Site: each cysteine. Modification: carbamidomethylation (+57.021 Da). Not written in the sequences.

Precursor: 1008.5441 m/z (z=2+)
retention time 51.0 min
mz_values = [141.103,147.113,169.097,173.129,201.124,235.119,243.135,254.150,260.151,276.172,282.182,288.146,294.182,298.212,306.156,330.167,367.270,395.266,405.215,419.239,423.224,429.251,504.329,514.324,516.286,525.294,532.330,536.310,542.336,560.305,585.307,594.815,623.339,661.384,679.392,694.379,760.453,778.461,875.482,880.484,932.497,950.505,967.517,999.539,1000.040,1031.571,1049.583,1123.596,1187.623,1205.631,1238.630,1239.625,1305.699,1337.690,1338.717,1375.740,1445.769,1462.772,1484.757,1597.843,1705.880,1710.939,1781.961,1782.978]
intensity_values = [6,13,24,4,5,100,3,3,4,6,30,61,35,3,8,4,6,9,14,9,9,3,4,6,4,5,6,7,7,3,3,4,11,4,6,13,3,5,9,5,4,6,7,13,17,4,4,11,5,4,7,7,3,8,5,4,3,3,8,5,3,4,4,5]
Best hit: HPALLFVDGVSSVASLEFK [0.99]
Modified residues: none; Chemical formula: C94H146N22O27; Monoisotopic mass: 2015.0728 Da; Order not fixed by the main ion series: H1-P2, S12-V13
Peaks accounted for:
int PA-28 141.103
y1 147.113
int PA 169.097
int SL-28 173.129
int SL 201.124
b2 235.119
int LE 243.135
y2-18 276.172
int PAL 282.182
b3-18 288.146
y2 294.182
int ALL 298.212
b3 306.156
int SLE 330.167
int PALL 395.266
y3-18 405.215
b4 419.239
y3 423.224
a5 504.329
b5-18 514.324
b10-18^2 516.286
b10^2 525.294
b5 532.330
y4 536.310
int PALLF 542.336
y5 623.339
b6-18 661.384
b6 679.392
y6 694.379
b7-18 760.453
b7 778.461
b8-18 875.482
y8 880.484
b9-18 932.497
b9 950.505
y9 967.517
p-18^2 999.539
p-17^2 1000.040
b10-18 1031.571
b10 1049.583
y11 1123.596
b12-18 1205.631
y12 1238.630
y12 M+1 1239.625
y13 1337.690
b14-18 1375.740
b15-18 1462.772
y14 1484.757
y15 1597.843
y16 1710.939
y17 1781.961
y17 M+1 1782.978

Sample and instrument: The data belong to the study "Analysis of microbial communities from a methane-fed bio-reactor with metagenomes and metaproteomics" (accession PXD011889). Sample details: organism: bioreactor microbial community (Methylocystis, Pseudoxanthomonas, Meiothermus); treatment: methane with selenate as electron acceptor. The sample was digested using trypsin. Fragmentation: HCD; instrument: Q Exactive Plus.